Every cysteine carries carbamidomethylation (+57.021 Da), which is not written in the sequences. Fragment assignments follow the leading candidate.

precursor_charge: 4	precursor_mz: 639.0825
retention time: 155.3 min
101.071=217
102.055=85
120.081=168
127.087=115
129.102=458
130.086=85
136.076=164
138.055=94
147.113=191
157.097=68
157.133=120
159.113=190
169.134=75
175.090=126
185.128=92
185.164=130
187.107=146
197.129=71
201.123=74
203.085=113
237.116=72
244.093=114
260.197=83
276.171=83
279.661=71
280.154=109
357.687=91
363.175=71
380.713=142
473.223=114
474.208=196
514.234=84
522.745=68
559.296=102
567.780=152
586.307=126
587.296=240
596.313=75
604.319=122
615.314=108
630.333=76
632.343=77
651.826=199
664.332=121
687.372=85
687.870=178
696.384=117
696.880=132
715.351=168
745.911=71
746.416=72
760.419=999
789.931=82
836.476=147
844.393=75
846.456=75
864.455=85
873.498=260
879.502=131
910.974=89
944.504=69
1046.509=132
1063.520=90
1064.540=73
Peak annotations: 101.07 -> a1, 102.06 -> imm(E), 120.08 -> imm(F), 129.10 -> y1-H2O, 130.09 -> y1-NH3, 147.11 -> y1, 159.11 -> SV-CO internal, 187.11 -> SV internal, 237.12 -> b4-H2O²⁺, 244.09 -> EN internal, 260.20 -> y2, 276.17 -> FK internal, 279.66 -> y5-H2O²⁺, 280.15 -> y5-NH3²⁺, 357.69 -> b6-H2O²⁺, 363.18 -> b3, 380.71 -> y7²⁺, 473.22 -> b4-H2O, 474.21 -> b4-NH3, 522.75 -> b9-H2O²⁺, 586.31 -> b5-H2O, 587.30 -> b5-NH3, 604.32 -> b5, 632.34 -> y11²⁺, 687.37 -> y12-H2O²⁺, 687.87 -> y12-NH3²⁺, 696.38 -> y12²⁺, 696.88 -> y12²⁺ isotope, 715.35 -> b6-NH3, 745.91 -> y13²⁺, 746.42 -> y13²⁺ isotope, 760.42 -> y7, 844.39 -> b7-NH3, 846.46 -> y15²⁺, 873.50 -> y8, 910.97 -> y16²⁺
Suggested sequence: QPHQIQENSVQDFKIPSNTTLK picked at isotope +1
Confidence in the match: highly likely
Next best: none close
Modified residues: none | Chemical formula: C111H178N32O37 | Backbone bonds with an ion: 11 of 21 | From protein: Ubiquitin carboxyl-terminal hydrolase 33 (USP33, Q8TEY7) | Protein positions: 138-159 | Organism: Homo sapiens | Neutral mass: 2552.301 Da (M+1 peak) | Order taken from the database: Q1-H3, Q4-I5, N8-S9, D12-K14, P16-T20

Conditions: The sample originates from Homo sapiens. Recorded for this sample: material: cell line; strain: PEO4. Enzyme used for proteolysis: trypsin. Fragmentation method: HCD.